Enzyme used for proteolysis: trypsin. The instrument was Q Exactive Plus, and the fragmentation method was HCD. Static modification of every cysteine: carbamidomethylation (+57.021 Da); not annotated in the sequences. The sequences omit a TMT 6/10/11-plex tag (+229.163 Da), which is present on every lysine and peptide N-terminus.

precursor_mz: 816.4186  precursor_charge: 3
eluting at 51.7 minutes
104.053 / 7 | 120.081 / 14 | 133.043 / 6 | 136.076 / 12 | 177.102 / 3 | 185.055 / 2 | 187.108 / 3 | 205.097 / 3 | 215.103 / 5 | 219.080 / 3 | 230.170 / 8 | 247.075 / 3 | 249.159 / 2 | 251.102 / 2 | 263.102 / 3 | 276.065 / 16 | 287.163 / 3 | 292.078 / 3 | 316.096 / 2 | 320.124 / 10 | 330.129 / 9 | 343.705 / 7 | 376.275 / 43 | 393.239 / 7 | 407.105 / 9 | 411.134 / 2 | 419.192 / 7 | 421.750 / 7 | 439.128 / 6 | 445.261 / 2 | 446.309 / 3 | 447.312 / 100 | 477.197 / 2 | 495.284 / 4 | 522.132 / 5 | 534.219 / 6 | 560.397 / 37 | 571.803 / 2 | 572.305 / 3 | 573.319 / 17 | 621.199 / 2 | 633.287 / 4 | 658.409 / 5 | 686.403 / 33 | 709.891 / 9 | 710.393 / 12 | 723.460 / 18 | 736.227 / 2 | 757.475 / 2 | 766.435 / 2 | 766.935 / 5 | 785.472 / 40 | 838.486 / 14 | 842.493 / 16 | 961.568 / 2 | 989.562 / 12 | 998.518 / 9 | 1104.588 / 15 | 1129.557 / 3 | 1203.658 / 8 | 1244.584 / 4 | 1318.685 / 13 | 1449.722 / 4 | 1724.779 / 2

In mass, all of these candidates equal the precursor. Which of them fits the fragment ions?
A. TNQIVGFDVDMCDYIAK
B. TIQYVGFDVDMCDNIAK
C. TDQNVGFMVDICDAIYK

A; TNQIVGFDVDMCDYIAK. The matched b and y ions number 19 for A, 3 for B and 6 for C.

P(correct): 0.99
Fragment ions:
y1: 376.275
y2: 447.312
y3: 560.397
y4: 723.460
y5: 838.486
y6: 998.518
y7: 1129.557
y8: 1244.584
b2: 445.261
b3: 573.319
b4: 686.403
b5: 785.472
b6: 842.493
b7: 989.562
b8: 1104.588
b9: 1203.658
b10: 1318.685
b11: 1449.722
b13: 1724.779
a4: 658.409
a5: 757.475
a7: 961.568
internal GF-CO: 177.102
internal DV-CO: 187.108
internal GF: 205.097
internal DV: 215.103
internal DM-CO: 219.080
internal DM: 247.075
internal FD: 263.102
internal CD: 276.065
internal MC: 292.078
internal GFD: 320.124
internal DVD: 330.129
internal DMC: 407.105
internal VGFD: 419.192
internal CDY: 439.128
internal FDVD: 477.197
internal DMCD: 522.132
imm(M): 104.053
imm(F): 120.081
imm(C(cam)): 133.043
imm(Y): 136.076
tag ion: 230.170